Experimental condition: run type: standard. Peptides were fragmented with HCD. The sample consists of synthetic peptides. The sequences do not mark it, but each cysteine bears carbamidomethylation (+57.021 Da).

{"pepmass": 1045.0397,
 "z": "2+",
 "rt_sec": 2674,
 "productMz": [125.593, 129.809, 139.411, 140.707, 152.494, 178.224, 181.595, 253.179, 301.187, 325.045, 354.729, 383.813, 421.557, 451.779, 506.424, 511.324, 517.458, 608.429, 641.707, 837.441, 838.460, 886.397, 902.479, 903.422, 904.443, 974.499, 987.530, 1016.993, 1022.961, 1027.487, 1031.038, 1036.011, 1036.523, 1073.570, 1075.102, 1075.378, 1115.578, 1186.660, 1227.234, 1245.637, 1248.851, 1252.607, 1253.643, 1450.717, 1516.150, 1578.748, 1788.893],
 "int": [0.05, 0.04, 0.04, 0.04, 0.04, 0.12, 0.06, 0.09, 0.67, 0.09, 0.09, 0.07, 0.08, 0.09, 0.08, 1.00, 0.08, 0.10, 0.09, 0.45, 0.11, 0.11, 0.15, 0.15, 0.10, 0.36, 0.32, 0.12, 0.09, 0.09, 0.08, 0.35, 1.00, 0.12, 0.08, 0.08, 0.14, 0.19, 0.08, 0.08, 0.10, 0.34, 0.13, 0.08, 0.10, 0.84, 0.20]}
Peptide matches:
  DGIFENNIIVHPNDPLPGK (high, 90%)
Monoisotopic mass: 2088.0640 Da
Share of listed intensity explained: 67%
Cleavages seen: 8 of 18
Observed mass: 2088.065 Da
Order not fixed by the main ion series: G2-I3, F4-I8, P12-D14, P15-L16, P17-K19
Explained peaks: 1036.523 (precursor-NH3 2+), 511.324 (y5), 1578.748 (b14), 301.187 (y3), 837.441 (y8), 974.499 (y9), 1252.607 (b11), 987.530 (y18 2+), 1788.893 (b16), 1186.660 (y11), 902.479 (y16 2+), 903.422 (b8), 1115.578 (b10), 1073.570 (y10), 886.397 (b8-NH3)